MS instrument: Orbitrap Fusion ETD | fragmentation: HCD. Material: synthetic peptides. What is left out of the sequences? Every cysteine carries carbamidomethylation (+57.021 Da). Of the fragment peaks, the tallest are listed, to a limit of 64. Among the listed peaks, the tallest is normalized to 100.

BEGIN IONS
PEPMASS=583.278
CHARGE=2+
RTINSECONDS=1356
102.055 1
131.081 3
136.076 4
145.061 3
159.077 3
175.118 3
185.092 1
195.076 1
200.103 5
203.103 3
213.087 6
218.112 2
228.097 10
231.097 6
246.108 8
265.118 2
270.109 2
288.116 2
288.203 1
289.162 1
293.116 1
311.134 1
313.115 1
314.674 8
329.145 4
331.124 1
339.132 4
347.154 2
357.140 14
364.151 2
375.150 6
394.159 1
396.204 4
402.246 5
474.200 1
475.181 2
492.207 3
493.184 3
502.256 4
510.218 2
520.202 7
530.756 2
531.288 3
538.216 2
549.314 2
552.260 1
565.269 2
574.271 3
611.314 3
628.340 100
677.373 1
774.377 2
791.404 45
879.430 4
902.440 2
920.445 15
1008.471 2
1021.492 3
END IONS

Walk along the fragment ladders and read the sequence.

The precursor ion (m/z 583.278, charge 2+) has a neutral mass of 1164.541 Da.

y ladder, starting at 19.018 for water plus a proton, read from the C-terminus:
y1 175.118: +156.100 = R
y2 288.203: +113.085 = L/I
y3 402.246: +114.043 = N
y4 531.288: +129.042 = E
y5 628.340: +97.052 = P
y6 791.404: +163.064 = Y
y7 920.445: +129.041 = E
y8 1021.492: +101.047 = T
Whole peptide (MH+) minus the last y ion: 144.06 = a gap that could be G + S

Series: b; read from: N-terminus; start: a proton (1.007):
b2 145.061: +144.054 = a gap that could be G + S
b3 246.108: +101.047 = T
b4 375.150: +129.042 = E
b5 538.216: +163.066 = Y

Putting the steps together: <gap 144.054>TEYPENLR. This is not a full sequence. Leu and Ile weigh the same, so both are written L.

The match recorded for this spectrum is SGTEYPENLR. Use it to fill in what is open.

144.054 = SG (calculated 144.053)
Calculated mass 1164.541 Da; observed 1164.541 Da.

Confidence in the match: high, 99%
Ions assigned:
- y5, 628.340
- y6, 791.404
- y7, 920.445
- b4-H2O, 357.140
- b3-H2O, 228.097
- y5^2, 314.674
- b3, 246.108
- b5-H2O, 520.202
- internal-TE, 231.097
- internal-TE-H2O, 213.087
- b4, 375.150
- y3, 402.246
- y6^2, 396.204
- imm. Y, 136.076
- y4, 531.288
- y1, 175.118
- prec-H2O^2, 574.271
- y5-NH3, 611.314
- internal-TE-CO, 203.103
- b2, 145.061
- y8, 1021.492
- y9-H2O^2, 530.756
- y7-H2O, 902.440
- a5, 510.218
- a4, 347.154
- a3, 218.112
- b5, 538.216
- y6-NH3, 774.377
- internal-EY-CO, 265.118
- internal-TEY, 394.159
- internal-EY, 293.116
- y2, 288.203
- imm. E, 102.055
Probably co-isolated: SAESDQFINR, charge 2, m/z 583.78; its peaks: b2 159.077, b3 288.116, y2 289.162, y4 549.314, y5 677.373, y7 879.430, y8 1008.471